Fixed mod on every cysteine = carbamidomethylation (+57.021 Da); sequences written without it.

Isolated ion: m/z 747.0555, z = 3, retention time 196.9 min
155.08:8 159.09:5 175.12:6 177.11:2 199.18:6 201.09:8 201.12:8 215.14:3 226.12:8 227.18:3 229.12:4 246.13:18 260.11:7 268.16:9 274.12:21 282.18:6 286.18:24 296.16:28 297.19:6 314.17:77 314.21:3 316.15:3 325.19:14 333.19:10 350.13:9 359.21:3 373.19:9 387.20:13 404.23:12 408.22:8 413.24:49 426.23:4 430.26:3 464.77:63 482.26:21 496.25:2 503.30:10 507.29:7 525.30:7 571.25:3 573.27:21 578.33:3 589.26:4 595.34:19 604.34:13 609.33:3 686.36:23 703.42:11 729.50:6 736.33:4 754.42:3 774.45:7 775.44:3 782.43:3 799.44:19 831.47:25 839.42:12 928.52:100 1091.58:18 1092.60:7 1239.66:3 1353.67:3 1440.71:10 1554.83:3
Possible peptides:
#1 (+42.01)-ATVLCLVSDFYPGAVTVAWK [toss-up, 45%]
#2 (+42.01)-ATLVCLVSDFYPGAVTVAWK [long shot, 25%]
#3 another sequence or form [long shot, 30%]
Two adjacent residues could be the other way round.
Fragment annotation (top candidate): 333.19 is y2 | 404.23 is y3 | 503.30 is y4 | 604.34 is y5 | 703.42 is y6 | 774.45 is y7 | 831.47 is y8 | 928.52 is y9 | 464.77 is y9 2+ | 1091.58 is y10 | 1353.67 is y12 | 1440.71 is y13 | 314.17 is b3 | 799.44 is b7 | 387.20 is y3-NH3 | 296.16 is b3-H2O | 286.18 is a3 | 155.08 is PG internal | 201.12 is TV internal | 226.12 is PGA internal | 246.13 is LC-CO internal | 274.12 is LC internal | 314.21 is TVL internal | 325.19 is PGAV internal | 350.13 is SDF internal | 373.19 is VLC internal | 426.23 is PGAVT internal | 525.30 is PGAVTV internal | 159.09 is immonium W

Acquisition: Sample from Homo sapiens. Acquired with HCD fragmentation.